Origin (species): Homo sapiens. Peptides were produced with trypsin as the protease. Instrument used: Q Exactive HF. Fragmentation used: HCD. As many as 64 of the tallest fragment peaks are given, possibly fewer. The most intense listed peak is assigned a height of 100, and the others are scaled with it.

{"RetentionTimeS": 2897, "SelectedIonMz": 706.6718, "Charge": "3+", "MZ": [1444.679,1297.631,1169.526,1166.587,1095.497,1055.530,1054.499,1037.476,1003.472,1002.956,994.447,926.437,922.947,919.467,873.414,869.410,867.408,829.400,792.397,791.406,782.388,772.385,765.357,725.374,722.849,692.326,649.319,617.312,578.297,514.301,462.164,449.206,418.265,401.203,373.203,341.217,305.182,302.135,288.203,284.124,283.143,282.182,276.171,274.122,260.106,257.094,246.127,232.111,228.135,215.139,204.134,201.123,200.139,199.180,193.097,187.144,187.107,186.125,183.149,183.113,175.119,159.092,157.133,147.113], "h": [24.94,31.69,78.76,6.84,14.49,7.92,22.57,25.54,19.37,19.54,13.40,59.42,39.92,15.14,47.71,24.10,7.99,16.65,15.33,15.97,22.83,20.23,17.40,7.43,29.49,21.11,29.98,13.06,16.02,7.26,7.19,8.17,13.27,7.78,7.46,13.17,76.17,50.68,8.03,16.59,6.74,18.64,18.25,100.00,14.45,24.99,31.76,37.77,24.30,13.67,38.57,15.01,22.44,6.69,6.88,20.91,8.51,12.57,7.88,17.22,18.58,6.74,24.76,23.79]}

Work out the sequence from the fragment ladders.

A neutral mass of 2116.994 Da follows from the precursor at m/z 706.6718 with charge 3+.

The y-ion series, read from the C-terminus, with a start of 19.018 (water plus a proton):
y1 147.113: +128.095 = K
y2 204.134: +57.021 = G
y3 305.182: +101.048 = T
y4 418.265: +113.083 = L/I
y5 578.297: +160.032 = C(+57.02)
y6 725.374: +147.077 = F
y7 782.388: +57.014 = G
y8 869.410: +87.022 = S
y9 926.437: +57.027 = G
y10 1054.499: +128.062 = Q
y11 1169.526: +115.027 = D
y12 1297.631: +128.105 = K
MH+ exceeds the last y ion by 820.37, corresponding to an unassigned stretch

What the steps support is {820.37}KDQGSGFC(cam)LTGK; they leave the rest open. Each L may be isoleucine.

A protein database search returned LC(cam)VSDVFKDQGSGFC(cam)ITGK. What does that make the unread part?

The gap of 820.37 is LC(cam)VSDVF, calculated 820.379.
Whole peptide: calculated 2116.992 Da, measured 2116.994.

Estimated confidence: 0.99
Explained peaks: [(147.113, "y1"), (186.125, "y2-H2O"), (187.107, "y2-NH3"), (187.144, "IT-CO internal"), (201.123, "y4-NH3++"), (204.134, "y2"), (215.139, "IT internal"), (232.111, "C(cam)V-CO internal"), (246.127, "a2"), (260.106, "C(cam)V internal"), (274.122, "b2"), (276.171, "FK internal"), (284.124, "VSD-H2O internal"), (302.135, "VSD internal"), (305.182, "y3"), (401.203, "VSDV internal"), (418.265, "y4"), (449.206, "SDVF internal"), (462.164, "C(cam)VSD internal"), (578.297, "y5"), (649.319, "y12++"), (722.849, "y13++"), (725.374, "y6"), (765.357, "y7-NH3"), (772.385, "y14++"), (782.388, "y7"), (869.410, "y8"), (873.414, "y16++"), (922.947, "y17++"), (926.437, "y9"), (994.447, "y18-NH3++"), (1002.956, "y18++"), (1037.476, "y10-NH3"), (1054.499, "y10"), (1169.526, "y11"), (1297.631, "y12"), (1444.679, "y13")]